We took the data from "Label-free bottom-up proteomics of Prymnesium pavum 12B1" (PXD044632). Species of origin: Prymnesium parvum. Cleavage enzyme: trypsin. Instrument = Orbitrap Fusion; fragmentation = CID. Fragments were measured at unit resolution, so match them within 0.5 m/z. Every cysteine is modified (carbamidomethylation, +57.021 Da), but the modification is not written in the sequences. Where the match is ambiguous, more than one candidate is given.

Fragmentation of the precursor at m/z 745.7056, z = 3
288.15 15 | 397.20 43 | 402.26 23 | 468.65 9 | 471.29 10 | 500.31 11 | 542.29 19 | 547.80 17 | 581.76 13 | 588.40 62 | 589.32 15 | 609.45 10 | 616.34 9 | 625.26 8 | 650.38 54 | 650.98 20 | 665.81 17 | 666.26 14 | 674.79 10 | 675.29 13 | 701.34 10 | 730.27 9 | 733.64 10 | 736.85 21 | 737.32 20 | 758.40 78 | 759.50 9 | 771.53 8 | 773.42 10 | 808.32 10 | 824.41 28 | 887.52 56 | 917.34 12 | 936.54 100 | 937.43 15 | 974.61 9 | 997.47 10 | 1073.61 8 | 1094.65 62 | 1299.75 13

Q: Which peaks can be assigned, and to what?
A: 402.26: y3, 588.40: y4, 701.34: y5, 758.40: y6, 887.52: y7, 1073.61: y9, 1299.75: y11, 650.38: y11++, 808.32: b8, 936.54: b9, 581.76: b11++, 625.26: b12++, 675.29: b13++, 824.41: b16++, 917.34: b17++, 616.34: b12-H2O++, 665.81: b13-H2O++, 288.15: b3 or y2, 974.61: b18++ or y17++, 589.32: y4 isotope, 759.50: y6 isotope, 937.43: b9 isotope

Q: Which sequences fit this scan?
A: ATDVAHNVQPESVEGIWNLR (prob. 99%)

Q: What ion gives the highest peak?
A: m/z 936.54 = b9; the first 9 residues (ATDVAHNVQ), charge 1+.

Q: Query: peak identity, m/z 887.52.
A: m/z 887.52: y7, the last 7 residues (EGIWNLR), charge 1+.

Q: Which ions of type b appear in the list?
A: b8, b9, b11, b12, b13, b16 and b17.

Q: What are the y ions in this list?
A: y3, y4, y5, y6, y7, y9 and y11.